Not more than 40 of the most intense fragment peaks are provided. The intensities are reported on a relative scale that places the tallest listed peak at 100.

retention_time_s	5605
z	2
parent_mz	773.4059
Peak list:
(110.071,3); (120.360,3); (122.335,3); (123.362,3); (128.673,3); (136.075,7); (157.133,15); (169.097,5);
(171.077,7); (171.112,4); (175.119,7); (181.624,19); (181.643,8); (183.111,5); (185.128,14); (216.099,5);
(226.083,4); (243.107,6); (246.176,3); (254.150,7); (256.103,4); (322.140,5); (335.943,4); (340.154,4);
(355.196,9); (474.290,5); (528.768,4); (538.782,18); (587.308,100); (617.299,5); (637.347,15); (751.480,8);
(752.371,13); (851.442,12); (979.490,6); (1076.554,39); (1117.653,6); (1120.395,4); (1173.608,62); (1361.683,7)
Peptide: ALSTPPQVDYIWR
Confidence: very high, 99%
Calculated monoisotopic mass: 1544.7987 Da
Precursor error: -1.0 ppm
Explained intensity: 72%
Cleavages seen: 8 of 12
Residues the ladder does not order: A1-L2, S3-T4, Y10-W12
Labelled peaks: 136.075 [immonium Y], 157.133 [a2], 175.119 [y1], 185.128 [b2], 254.150 [b3-H2O], 355.196 [b4-H2O], 538.782 [y8++], 587.308 [y9++], 637.347 [y4], 752.371 [y5], 851.442 [y6], 979.490 [y7], 1076.554 [y8], 1173.608 [y9], 1361.683 [y11]

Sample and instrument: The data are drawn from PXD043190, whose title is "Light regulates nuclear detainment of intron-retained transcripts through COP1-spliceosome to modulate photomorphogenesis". The sample was sourced from Arabidopsis thaliana. Experimental condition: genotype: DCS1 overexpression (YFP tag); treatment: immunoprecipitation bait DCS1 (YFP tag). Protease: trypsin. How were the spectra acquired? On Orbitrap Fusion, using HCD.